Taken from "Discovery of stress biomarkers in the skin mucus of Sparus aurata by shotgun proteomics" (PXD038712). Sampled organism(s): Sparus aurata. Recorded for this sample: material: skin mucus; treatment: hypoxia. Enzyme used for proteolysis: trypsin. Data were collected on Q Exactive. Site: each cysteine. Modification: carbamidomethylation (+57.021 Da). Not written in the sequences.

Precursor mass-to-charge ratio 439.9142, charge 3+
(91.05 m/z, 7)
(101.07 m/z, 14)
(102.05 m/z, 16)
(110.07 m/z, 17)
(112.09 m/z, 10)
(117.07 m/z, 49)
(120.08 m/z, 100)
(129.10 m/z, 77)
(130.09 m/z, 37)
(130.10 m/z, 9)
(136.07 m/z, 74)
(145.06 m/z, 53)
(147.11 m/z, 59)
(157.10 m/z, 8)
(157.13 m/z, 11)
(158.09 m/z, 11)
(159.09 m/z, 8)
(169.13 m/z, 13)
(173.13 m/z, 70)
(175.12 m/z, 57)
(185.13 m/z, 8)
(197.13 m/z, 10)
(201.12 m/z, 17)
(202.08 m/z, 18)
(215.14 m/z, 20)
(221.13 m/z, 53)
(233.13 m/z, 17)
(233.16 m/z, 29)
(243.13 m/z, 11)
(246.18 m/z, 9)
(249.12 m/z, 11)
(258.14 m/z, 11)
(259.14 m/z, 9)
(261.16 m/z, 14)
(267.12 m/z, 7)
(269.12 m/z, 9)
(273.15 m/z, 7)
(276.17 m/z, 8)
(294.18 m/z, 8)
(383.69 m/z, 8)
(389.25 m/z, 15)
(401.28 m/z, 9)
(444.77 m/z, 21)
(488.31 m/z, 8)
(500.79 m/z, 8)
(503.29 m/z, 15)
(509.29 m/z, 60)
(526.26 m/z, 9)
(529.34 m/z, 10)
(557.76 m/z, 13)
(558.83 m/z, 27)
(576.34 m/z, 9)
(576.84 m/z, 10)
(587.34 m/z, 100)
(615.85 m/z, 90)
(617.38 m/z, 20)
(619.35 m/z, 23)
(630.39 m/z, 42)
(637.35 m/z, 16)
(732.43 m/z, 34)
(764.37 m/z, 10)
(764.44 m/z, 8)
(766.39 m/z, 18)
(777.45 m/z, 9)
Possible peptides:
- SGGVERPFVLTR, almost certain
Modified residues: none | Calculated mass: 1316.7201 Da | Share of listed intensity explained: 52% | Bonds covered: 10 of 11 | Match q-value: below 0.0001 | Organism: Sparus aurata | Precursor neutral mass: 1316.721 Da | Order taken from the database: P7-F8
Fragment ions:
175.12	y1
276.17	y2
389.25	y3
488.31	y4
732.43	y6
444.77	y7++
509.29	y8++
558.83	y9++
587.34	y10++
615.85	y11++
145.06	b2
202.08	b3
158.09	y1-NH3
259.14	y2-NH3
617.38	y5-H2O
117.07	a2
129.10	GV-CO internal
157.10	GV internal
197.13	LT-H2O internal
215.14	LT internal
102.05	E immonium
112.09	R-NH3 immonium
120.08	F immonium